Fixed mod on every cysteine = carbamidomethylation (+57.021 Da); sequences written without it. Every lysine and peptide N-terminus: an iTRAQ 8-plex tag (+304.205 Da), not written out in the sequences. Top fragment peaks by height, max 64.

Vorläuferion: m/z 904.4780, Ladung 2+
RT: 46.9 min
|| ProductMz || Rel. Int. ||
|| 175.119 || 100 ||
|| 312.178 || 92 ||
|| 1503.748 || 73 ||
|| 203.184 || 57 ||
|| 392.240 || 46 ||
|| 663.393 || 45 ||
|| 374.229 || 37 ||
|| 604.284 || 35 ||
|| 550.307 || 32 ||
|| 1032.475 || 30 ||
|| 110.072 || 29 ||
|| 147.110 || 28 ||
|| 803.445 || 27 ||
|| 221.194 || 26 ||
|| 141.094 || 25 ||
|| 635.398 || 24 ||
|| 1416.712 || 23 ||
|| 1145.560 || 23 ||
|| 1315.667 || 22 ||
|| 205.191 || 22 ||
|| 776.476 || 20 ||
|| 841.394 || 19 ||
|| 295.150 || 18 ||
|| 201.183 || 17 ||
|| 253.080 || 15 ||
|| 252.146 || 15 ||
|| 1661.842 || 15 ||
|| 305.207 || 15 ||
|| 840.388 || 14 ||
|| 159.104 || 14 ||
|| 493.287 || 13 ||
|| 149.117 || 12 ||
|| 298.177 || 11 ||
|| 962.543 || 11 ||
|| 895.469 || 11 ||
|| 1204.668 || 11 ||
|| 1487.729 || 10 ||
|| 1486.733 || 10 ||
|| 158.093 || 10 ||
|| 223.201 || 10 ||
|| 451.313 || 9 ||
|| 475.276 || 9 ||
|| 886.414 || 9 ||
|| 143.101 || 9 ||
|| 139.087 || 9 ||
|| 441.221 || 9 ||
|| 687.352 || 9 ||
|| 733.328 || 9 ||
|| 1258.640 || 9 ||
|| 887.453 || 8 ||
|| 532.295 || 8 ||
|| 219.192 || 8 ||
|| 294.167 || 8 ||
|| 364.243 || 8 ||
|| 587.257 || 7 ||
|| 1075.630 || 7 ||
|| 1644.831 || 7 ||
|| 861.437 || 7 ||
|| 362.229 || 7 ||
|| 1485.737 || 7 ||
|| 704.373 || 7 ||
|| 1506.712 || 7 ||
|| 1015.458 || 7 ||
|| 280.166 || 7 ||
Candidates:
  STGLIEGLEYEHR: near certain
Formula: C72[13C]7H126N21[15N]O26; Mass error: -0.2 ppm; Matched intensity: 53%; Cleavages seen: 11 of 12; Neutral mass: 1806.941 Da; Residues the ladder does not order: E6-G7
Ion assignments:
110.072,imm(H)
158.093,y1-NH3
175.119,y1
294.167,y2-H2O
295.150,y2-NH3
312.178,y2
392.240,b1
441.221,y3
475.276,b2-H2O
493.287,b2
550.307,b3
587.257,y4-NH3
604.284,y4
635.398,a4
663.393,b4
733.328,y5
776.476,b5
886.414,y7-NH3
895.469,p-H2O^2+
962.543,b7
1015.458,y8-NH3
1032.475,y8
1075.630,b8
1145.560,y9
1204.668,b9
1258.640,y10
1315.667,y11
1416.712,y12

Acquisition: The sample material stems from Sus scrofa domesticus. Weaned piglets were fed a control diet (1.31% lysine), a lysine-deficient diet (0.83%), or a lysine-deficient diet followed by rescue with the control level, to test whether satellite cells and the mTORC1 pathway mediate lysine-driven muscle growth. Longissimus dorsi muscle from day 28 was analysed by 8-plex iTRAQ proteomics, with the three diet groups multiplexed in each run. Sample details: run type: fraction series; strain: Duroc x Landrace x Large White crossbred; material: longissimus dorsi skeletal muscle; multiplexed diets: control (1.31% lysine), lysine deficiency (0.83% lysine), lysine rescue, pooled reference; fraction: 10. Proteolysis: trypsin. Spectra were recorded on Orbitrap Fusion using HCD fragmentation.